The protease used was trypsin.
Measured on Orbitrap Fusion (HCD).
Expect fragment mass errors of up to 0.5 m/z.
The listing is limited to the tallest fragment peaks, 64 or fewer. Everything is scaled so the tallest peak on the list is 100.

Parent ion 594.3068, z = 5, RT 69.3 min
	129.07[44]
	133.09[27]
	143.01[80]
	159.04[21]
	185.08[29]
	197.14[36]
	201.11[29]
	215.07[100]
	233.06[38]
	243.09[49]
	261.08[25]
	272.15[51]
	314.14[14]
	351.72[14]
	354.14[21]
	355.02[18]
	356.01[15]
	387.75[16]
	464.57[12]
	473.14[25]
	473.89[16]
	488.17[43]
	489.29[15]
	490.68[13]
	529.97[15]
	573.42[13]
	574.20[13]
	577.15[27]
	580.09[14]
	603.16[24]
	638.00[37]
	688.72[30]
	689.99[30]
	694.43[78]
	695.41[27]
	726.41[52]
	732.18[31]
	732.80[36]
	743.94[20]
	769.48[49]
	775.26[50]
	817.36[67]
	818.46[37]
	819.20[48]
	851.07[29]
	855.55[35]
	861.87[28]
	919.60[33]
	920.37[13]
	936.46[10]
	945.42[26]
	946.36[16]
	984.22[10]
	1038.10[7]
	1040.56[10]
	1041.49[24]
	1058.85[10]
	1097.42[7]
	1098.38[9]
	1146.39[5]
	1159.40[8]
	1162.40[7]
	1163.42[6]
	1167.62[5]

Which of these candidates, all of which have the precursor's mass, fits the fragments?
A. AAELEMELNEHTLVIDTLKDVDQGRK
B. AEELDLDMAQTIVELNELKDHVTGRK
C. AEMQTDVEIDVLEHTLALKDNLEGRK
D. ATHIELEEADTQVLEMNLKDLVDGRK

A
In terms of matched b and y ions, the counts are 25 for A, 6 for B, 8 for C and 3 for D.

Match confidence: 0.99
Peak labels: 143.01 -> b2; 694.43 -> y18^3 or y12^2; 817.36 -> y7; 272.15 -> b3; 775.26 -> y20^3; 129.07 -> y1-H2O; 488.17 -> y4; 818.46 -> y7 M+1; 638.00 -> y11^2; 919.60 -> y16^2; 732.18 -> y19^3; 851.07 -> y15^2; 861.87 -> y22^3; 945.42 -> y8; 473.14 -> y8^2; 1041.49 -> y9-NH3 or y18^2; 603.16 -> y5; 743.94 -> y13^2; 946.36 -> y8 M+1; 489.29 -> y4 M+1; 529.97 -> y9^2; 351.72 -> y6^2; 984.22 -> y17^2; 1040.56 -> y9-H2O; 1159.40 -> y10; 1097.42 -> y19^2; 1162.40 -> y20^2